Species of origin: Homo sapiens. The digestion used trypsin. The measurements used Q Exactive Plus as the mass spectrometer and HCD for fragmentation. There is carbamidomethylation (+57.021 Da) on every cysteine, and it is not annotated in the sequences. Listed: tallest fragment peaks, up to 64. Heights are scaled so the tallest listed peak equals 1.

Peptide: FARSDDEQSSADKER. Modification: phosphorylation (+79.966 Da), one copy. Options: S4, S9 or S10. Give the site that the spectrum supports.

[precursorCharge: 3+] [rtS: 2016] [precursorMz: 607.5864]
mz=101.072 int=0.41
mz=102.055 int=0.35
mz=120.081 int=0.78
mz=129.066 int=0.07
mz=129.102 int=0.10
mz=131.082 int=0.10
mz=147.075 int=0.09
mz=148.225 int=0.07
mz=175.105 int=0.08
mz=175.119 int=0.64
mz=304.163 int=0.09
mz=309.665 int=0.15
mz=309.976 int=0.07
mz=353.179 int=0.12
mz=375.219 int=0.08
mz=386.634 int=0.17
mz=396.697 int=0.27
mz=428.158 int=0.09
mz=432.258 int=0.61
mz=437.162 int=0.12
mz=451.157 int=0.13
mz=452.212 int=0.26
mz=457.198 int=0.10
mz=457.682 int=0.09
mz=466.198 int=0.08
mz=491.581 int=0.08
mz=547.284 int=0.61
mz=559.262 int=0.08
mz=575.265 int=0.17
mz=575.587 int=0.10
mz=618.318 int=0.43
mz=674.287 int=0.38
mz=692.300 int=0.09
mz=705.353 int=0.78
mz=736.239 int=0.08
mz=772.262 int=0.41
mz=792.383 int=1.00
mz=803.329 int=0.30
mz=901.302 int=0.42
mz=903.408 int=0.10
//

FARS(ph)DDEQSSADKER, modified at S4. A modification at S4 accounts for b6 at 772.262, y7 at 792.383 and b7 at 901.302, whereas one at S9 does not. The site that agrees with y6 at 705.353, y7 at 792.383 and b7 at 901.302 is S4 and not S10.

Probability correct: 99%
Fragment matches: 101.072 (Q immonium); 102.055 (E immonium); 120.081 (F immonium); 175.119 (y1); 304.163 (y2); 309.665 (y5++); 353.179 (y6++); 375.219 (b3); 386.634 (b6++); 396.697 (y7++); 432.258 (y3); 451.157 (b7++); 452.212 (y8-NH3++); 466.198 (b8-H3PO4++); 547.284 (y4); 559.262 (b5-H3PO4); 618.318 (y5); 674.287 (b6-H3PO4); 705.353 (y6); 772.262 (b6); 792.383 (y7); 803.329 (b7-H3PO4); 901.302 (b7); 903.408 (y8-NH3)